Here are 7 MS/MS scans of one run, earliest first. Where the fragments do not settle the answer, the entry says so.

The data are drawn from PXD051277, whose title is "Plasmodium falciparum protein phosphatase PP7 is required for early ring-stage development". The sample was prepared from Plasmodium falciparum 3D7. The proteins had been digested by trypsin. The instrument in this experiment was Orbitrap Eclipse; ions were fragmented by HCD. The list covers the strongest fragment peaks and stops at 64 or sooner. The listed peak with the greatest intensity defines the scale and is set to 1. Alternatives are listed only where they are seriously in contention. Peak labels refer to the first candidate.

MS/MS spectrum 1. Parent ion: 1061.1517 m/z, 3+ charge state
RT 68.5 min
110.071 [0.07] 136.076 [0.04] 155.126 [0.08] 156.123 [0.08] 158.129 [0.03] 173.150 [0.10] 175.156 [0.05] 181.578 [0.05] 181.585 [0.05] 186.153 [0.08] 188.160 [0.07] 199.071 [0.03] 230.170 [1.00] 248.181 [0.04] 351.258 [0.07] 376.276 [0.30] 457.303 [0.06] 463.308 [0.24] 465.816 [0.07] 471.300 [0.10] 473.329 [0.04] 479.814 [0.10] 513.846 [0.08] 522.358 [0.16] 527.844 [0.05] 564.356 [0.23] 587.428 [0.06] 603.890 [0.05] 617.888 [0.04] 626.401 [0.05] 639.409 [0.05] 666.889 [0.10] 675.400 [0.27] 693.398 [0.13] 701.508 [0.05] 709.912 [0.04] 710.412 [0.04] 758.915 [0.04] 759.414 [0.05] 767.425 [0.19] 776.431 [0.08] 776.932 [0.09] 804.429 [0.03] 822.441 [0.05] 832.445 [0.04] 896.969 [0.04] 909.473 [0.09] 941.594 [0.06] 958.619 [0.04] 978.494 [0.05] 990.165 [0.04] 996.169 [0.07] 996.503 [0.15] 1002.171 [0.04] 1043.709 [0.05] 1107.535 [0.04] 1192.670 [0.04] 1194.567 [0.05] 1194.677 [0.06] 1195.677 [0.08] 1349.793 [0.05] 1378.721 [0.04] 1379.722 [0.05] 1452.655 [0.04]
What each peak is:
136.08,Imm-Y
230.17,whole tag
376.28,y1
463.31,y2
471.30,b4-NH3^2
479.81,b4^2
527.84,b5-NH3^2
564.36,y3
587.43,b1
617.89,b6^2
666.89,b7-NH3^2
675.40,b7^2
693.40,y4
709.91,b8-H3PO4^2
710.41,b8-H3PO4^2+i
767.43,b9-H3PO4^2
804.43,y5-H2O
822.44,y5
909.47,y6
941.59,b4-NH3
958.62,b4
978.49,y7-H2O
996.50,y7
1107.54,y8-H2O
1194.57,y9-H3PO4
1349.79,b7
1452.66,y11-H3PO4
Likeliest peptide: (+229.16)-K(+229.16)RTNIYDS(+79.97)DEES(+79.97)ESSEETSK(+229.16)
Match confidence: 0.55
Alternatives: (+229.16)-K(+229.16)RTNIYDS(+79.97)DEESES(+79.97)SEETSK(+229.16) (confidence 0.35)

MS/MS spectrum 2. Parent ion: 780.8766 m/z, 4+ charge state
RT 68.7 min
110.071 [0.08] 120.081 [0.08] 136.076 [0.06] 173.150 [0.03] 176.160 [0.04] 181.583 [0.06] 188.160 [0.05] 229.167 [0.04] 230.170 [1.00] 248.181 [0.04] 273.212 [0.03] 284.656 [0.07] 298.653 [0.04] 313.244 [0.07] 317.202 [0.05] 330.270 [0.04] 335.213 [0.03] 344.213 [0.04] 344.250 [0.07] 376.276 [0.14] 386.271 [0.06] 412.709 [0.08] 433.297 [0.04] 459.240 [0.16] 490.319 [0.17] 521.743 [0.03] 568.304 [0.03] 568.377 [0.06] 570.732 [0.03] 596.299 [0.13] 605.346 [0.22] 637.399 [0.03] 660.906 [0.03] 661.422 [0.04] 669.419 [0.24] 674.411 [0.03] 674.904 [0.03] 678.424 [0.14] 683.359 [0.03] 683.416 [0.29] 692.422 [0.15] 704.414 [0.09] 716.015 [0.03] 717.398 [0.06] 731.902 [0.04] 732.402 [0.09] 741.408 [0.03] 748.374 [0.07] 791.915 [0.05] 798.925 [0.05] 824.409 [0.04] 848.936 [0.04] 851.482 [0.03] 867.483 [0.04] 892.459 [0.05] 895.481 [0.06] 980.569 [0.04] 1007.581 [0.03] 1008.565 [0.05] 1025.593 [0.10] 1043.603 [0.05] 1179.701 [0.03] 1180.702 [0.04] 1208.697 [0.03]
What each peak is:
110.07,Imm-H
120.08,Imm-F
136.08,Imm-Y
230.17,whole tag
298.65,b3^2
344.21,b1
376.28,y1
412.71,b5^2
459.24,b2
490.32,y2
568.30,a3
596.30,b3
605.35,y3
704.41,y4
791.92,b10^2
824.41,b5
848.94,b11^2
851.48,y5
Likeliest peptide: (+229.16)-NDHIDTNK(+229.16)GENYS(+79.97)NEFVDNK(+229.16)
Match confidence: 0.70
Alternatives: (+229.16)-NDHIDTNK(+229.16)GENY(+79.97)SNEFVDNK(+229.16) (confidence 0.30)

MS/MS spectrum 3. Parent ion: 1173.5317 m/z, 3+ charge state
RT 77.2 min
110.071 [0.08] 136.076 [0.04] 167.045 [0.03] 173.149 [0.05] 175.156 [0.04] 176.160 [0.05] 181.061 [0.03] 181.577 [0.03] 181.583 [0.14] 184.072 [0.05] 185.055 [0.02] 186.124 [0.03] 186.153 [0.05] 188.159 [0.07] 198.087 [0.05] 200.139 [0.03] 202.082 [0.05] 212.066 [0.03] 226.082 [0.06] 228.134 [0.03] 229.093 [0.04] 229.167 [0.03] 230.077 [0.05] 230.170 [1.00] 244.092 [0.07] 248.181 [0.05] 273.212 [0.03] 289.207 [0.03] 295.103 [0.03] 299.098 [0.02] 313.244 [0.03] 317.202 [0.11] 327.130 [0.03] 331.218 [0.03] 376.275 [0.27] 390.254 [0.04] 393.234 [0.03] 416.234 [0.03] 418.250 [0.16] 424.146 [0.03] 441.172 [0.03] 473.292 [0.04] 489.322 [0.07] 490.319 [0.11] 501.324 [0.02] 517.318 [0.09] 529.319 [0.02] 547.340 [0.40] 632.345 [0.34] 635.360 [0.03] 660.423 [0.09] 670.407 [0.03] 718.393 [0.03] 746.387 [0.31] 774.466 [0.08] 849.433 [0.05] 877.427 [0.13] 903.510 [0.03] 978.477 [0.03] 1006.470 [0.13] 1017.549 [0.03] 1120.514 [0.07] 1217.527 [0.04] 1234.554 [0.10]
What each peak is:
184.07,int SN-H2O
200.14,int NL-CO
202.08,int SN
226.08,int EN-H2O
228.13,int NL
229.09,int NN
230.08,int DN
230.17,whole tag
244.09,int EN
289.21,a1
317.20,b1
376.28,y1
390.25,a2
418.25,b2
473.29,y2-NH3
489.32,a3
490.32,y2
517.32,b3
547.34,y3
632.35,b4
660.42,y4
718.39,a5
746.39,b5
774.47,y5
849.43,a6
877.43,b6
903.51,y6
978.48,a7
1006.47,b7
1017.55,y7
1120.51,b8
1217.53,b9-NH3
1234.55,b9
Likeliest peptide: (+229.16)-STVDNMENNVNDSNLNES(+79.97)NTNENIGNK(+229.16)
Match confidence: 0.45
Alternatives: (+229.16)-STVDNMENNVNDS(+79.97)NLNESNTNENIGNK(+229.16) (confidence 0.30); (+229.16)-STVDNMENNVNDSNLNESNT(+79.97)NENIGNK(+229.16) (confidence 0.25)

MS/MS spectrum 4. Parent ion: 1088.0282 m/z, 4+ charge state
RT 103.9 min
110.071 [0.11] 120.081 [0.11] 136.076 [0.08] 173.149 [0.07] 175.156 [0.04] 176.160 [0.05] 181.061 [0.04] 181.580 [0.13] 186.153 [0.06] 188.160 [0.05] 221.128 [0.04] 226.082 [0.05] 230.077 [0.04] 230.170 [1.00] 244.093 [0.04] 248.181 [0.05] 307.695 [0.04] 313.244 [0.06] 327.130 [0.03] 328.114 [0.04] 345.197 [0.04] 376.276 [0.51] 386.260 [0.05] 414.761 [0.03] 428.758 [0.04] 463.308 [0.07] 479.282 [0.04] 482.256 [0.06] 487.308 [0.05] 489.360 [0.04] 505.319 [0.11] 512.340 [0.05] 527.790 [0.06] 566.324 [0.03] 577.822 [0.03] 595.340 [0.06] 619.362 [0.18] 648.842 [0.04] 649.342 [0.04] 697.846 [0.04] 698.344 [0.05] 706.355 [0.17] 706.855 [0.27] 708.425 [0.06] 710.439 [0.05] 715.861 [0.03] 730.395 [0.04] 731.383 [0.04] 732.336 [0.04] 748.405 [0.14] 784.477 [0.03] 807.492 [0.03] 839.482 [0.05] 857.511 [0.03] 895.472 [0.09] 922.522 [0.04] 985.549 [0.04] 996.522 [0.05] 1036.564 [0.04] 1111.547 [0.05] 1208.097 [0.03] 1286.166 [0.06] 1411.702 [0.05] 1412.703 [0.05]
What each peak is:
120.08,Imm-F
230.17,whole tag
307.70,b3^2
376.28,y1
428.76,b5^2
487.31,y2-H2O
505.32,y2
527.79,b7-H3PO4^2
619.36,y3
648.84,b9-H3PO4^2
649.34,b9-H3PO4^2+i
706.36,b10-H3PO4^2
706.86,b10-H3PO4^2+i
710.44,b4-NH3
730.40,y4-H2O
731.38,y4-NH3
748.41,y4
839.48,b5-NH3
895.47,y5
985.55,b6
996.52,y6
1111.55,y7
1411.70,b10-H3PO4
1412.70,b10-H3PO4+i
Likeliest peptide: (+229.16)-VREIEES(+79.97)QNDITNVK(+229.16)EEDTIDNQDTFENEK(+229.16)
Match confidence: 0.90
Precursor mass error: -0.1 ppm

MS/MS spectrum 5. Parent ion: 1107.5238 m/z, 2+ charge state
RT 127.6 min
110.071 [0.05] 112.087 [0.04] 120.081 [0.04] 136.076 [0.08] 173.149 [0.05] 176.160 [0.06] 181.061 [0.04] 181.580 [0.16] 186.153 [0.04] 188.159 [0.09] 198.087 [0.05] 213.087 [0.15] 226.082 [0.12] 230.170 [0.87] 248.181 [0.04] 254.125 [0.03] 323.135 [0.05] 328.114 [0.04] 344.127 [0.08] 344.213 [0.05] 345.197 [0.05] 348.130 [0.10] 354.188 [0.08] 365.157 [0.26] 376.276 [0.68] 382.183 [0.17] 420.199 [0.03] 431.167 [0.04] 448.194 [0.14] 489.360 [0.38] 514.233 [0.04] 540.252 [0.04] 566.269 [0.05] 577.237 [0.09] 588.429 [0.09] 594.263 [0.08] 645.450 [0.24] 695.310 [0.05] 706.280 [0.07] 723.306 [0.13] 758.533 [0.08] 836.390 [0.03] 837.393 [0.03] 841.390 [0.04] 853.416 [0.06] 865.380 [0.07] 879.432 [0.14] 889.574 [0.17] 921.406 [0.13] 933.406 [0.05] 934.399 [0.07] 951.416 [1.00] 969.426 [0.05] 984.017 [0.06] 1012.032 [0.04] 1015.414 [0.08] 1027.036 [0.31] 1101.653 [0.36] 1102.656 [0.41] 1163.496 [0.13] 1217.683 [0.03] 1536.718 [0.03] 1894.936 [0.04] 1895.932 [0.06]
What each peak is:
112.09,Imm-R-NH3
226.08,b2-H3PO4
230.17,whole tag
328.11,int DPD
344.13,int PDM
376.28,y1
382.18,b3-H3PO4
489.36,y2
514.23,int PDMLG
588.43,y3
645.45,y4
758.53,y5
889.57,y6
1015.41,b8-H3PO4
1101.65,y8
1102.66,y8+i
Likeliest peptide: (+42.01)-S(+79.97)NRM(+15.99)EELDPDMLGVLK(+229.16)
Match confidence: 0.99
Precursor mass error: +0.8 ppm

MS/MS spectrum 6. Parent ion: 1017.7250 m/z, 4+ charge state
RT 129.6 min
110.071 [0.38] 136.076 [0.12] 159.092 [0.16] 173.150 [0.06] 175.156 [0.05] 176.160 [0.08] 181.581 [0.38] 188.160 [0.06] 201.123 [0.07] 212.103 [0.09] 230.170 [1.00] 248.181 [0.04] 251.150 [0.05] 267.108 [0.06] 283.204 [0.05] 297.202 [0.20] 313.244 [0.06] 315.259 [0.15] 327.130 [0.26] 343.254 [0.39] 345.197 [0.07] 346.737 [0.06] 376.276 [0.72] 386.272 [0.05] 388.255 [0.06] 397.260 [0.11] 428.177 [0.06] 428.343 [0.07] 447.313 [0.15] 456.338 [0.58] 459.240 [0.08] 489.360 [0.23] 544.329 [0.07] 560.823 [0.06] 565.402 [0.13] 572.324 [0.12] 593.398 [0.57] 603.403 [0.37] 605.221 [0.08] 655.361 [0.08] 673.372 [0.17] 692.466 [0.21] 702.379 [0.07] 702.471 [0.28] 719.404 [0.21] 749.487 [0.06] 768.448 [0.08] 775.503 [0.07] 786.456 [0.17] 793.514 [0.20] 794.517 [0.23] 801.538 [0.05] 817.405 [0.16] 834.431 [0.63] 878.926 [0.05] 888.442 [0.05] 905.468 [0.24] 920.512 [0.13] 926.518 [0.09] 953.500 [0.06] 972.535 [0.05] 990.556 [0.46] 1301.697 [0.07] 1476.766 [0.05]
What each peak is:
110.07,Imm-H
136.08,Imm-Y
201.12,int VT
212.10,int PN
230.17,whole tag
251.15,int IH
267.11,int EH
297.20,b3^2
315.26,a1
327.13,int PND
343.25,b1
346.74,b4^2
376.28,y1
388.26,b5-H2O^2
397.26,b5^2
428.18,int TPND
428.34,a2
456.34,b2
489.36,y2
565.40,a3
593.40,b3
603.40,y3
692.47,b4
702.47,y4
775.50,b5-H2O
793.51,b5
801.54,y5
Likeliest peptide: (+229.16)-IIHVTPNDY(+79.97)DEGDGYVEHIYSDGSNS(+79.97)VVNIK(+229.16)
Match confidence: 0.10
Alternatives: (+229.16)-IIHVTPNDY(+79.97)DEGDGY(+79.97)VEHIYSDGSNSVVNIK(+229.16) (confidence 0.10); (+229.16)-IIHVTPNDY(+79.97)DEGDGYVEHIYS(+79.97)DGSNSVVNIK(+229.16) (confidence 0.10); (+229.16)-IIHVTPNDY(+79.97)DEGDGYVEHIY(+79.97)SDGSNSVVNIK(+229.16) (confidence 0.10); something else (confidence 0.60)

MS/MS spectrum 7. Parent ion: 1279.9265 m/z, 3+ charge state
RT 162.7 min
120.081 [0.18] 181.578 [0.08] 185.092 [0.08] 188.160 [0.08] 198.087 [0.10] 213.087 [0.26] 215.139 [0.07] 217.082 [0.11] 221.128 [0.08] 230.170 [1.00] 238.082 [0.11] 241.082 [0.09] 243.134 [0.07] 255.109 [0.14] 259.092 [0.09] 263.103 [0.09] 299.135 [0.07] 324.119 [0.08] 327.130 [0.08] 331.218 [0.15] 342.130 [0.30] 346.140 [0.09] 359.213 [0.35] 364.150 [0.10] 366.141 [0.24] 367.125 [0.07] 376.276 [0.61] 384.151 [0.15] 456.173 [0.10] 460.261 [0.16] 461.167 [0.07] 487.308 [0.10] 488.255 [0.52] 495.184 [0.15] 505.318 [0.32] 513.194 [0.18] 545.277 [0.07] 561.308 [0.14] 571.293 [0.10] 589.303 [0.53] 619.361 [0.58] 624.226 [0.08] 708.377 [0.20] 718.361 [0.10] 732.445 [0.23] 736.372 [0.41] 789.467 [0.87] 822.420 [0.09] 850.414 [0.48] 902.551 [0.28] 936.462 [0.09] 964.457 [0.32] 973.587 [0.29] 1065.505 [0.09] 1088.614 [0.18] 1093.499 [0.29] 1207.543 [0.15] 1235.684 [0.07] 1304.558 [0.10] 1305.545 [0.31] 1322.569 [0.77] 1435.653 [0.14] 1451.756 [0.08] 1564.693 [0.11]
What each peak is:
120.08,Imm-F
215.14,int IE-CO
217.08,int DT
230.17,whole tag
241.08,int EE-H2O
243.13,int IE
259.09,int EE
263.10,int FD
331.22,a1
346.14,int DTF-H2O
359.21,b1
364.15,int DTF
376.28,y1
460.26,a2
487.31,y2-H2O
488.26,b2
505.32,y2
561.31,a3
571.29,b3-H2O
589.30,b3
619.36,y3
708.38,a4
718.36,b4-H2O
732.45,y4
736.37,b4
789.47,y5
822.42,a5
850.41,b5
902.55,y6
936.46,a6
964.46,b6
973.59,y7
1065.51,a7
1088.61,y8
1093.50,b7
1207.54,b8
1235.68,y9
1304.56,b9-H2O
1305.55,b9-NH3
1322.57,b9
1435.65,b10
1451.76,y11
1564.69,b11
Likeliest peptide: (+229.16)-EETFNNENDIEGNT(+79.97)EEIVDTFDALGLNEK(+229.16)
Match confidence: 0.90
Alternatives: (+229.16)-EETFNNENDIEGNTEEIVDT(+79.97)FDALGLNEK(+229.16) (confidence 0.05)
Precursor mass error: +0.5 ppm